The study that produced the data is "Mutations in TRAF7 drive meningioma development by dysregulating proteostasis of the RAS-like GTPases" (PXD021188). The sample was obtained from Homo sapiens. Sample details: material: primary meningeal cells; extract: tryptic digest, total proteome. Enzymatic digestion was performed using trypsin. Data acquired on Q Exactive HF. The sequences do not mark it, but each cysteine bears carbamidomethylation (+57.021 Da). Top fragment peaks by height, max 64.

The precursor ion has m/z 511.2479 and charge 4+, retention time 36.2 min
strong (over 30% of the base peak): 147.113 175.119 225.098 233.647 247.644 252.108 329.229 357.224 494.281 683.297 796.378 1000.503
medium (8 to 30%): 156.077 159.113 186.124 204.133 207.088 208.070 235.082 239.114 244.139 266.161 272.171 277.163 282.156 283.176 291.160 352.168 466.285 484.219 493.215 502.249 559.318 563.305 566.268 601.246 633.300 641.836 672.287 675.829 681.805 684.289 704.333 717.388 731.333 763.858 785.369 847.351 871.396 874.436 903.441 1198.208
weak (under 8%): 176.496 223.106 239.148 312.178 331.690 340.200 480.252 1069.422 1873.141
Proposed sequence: RSLHSVSEERTDEMTHK, secure, 99%
Modifications: none | Formula: C82H136N28O31S | Intensity explained: 39% | Bond coverage: 8 of 16 | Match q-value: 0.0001 | Residues the ladder does not order: R1-S2, S7-T11, D12-E13, M14-H16
What each peak is:
147.113	y1
244.139	b2
247.644	b4^2
266.161	y2-H2O
282.156	b5-H2O^2
291.160	b5^2
329.229	a3
331.690	b6-H2O^2
340.200	b3-NH3
357.224	b3
466.285	a4
494.281	b4
563.305	b5-H2O
641.836	b11^2
681.805	y11^2
731.333	y12^2
763.858	b13^2
871.396	b15-NH3^2